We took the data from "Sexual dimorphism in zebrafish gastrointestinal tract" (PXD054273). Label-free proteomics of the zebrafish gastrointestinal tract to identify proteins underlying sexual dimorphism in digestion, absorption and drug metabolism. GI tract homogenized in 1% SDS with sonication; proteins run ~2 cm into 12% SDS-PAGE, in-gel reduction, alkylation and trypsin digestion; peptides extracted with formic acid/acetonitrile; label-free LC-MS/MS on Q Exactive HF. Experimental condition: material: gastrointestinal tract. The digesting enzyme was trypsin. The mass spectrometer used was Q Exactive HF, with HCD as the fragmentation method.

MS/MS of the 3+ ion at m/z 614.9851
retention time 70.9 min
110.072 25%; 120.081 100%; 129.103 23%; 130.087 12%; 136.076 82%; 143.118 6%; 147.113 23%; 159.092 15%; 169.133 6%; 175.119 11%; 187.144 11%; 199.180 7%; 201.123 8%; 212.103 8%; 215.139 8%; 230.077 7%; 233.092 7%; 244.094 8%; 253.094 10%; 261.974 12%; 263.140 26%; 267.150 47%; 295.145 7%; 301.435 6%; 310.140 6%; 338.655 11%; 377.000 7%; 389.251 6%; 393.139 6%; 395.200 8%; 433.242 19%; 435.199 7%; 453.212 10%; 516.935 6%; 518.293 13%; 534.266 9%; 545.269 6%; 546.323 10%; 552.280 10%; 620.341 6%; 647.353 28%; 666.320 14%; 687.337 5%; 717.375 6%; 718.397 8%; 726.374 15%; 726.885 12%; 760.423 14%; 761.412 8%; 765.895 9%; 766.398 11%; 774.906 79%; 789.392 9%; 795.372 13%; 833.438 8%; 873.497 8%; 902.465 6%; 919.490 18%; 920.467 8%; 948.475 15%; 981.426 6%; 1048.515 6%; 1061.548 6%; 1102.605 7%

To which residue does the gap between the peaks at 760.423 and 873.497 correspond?
Measured gap 113.074 versus residue mass 113.084: a match to leucine or isoleucine (L/I).

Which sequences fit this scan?
FFPPDHTQLLEELTR
Certainty: near certain, 99%

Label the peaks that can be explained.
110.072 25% [imm. H]; 120.081 100% [imm. F]; 129.103 23% [unassigned]; 130.087 12% [unassigned]; 136.076 82% [unassigned]; 143.118 6% [unassigned]; 147.113 23% [unassigned]; 159.092 15% [unassigned]; 169.133 6% [unassigned]; 175.119 11% [y1]; 187.144 11% [unassigned]; 199.180 7% [unassigned]; 201.123 8% [unassigned]; 212.103 8% [unassigned]; 215.139 8% [unassigned]; 230.077 7% [unassigned]; 233.092 7% [unassigned]; 244.094 8% [unassigned]; 253.094 10% [unassigned]; 261.974 12% [unassigned]; 263.140 26% [unassigned]; 267.150 47% [a2]; 295.145 7% [b2]; 301.435 6% [unassigned]; 310.140 6% [internal PPD]; 338.655 11% [unassigned]; 377.000 7% [unassigned]; 389.251 6% [y3]; 393.139 6% [unassigned]; 395.200 8% [unassigned]; 433.242 19% [unassigned]; 435.199 7% [unassigned]; 453.212 10% [unassigned]; 516.935 6% [y13+++]; 518.293 13% [y4]; 534.266 9% [unassigned]; 545.269 6% [unassigned]; 546.323 10% [unassigned]; 552.280 10% [unassigned]; 620.341 6% [y10++]; 647.353 28% [unassigned]; 666.320 14% [unassigned]; 687.337 5% [unassigned]; 717.375 6% [y12-H2O++]; 718.397 8% [unassigned]; 726.374 15% [y12++]; 726.885 12% [unassigned]; 760.423 14% [y6]; 761.412 8% [unassigned]; 765.895 9% [y13-H2O++]; 766.398 11% [y13-NH3++]; 774.906 79% [y13++]; 789.392 9% [unassigned]; 795.372 13% [unassigned]; 833.438 8% [unassigned]; 873.497 8% [y7]; 902.465 6% [unassigned]; 919.490 18% [unassigned]; 920.467 8% [unassigned]; 948.475 15% [unassigned]; 981.426 6% [unassigned]; 1048.515 6% [unassigned]; 1061.548 6% [unassigned]; 1102.605 7% [y9]
Further peaks fit a co-eluting peptide: HDLSVNEEGSQTISAQK, 3+, precursor 614.97. Ions: 147.113 (y1) | 253.094 (b2) | 433.242 (y4) | 453.212 (b4) | 546.323 (y5) | 552.280 (b5) | 666.320 (b6) | 919.490 (y9) | 981.426 (b9)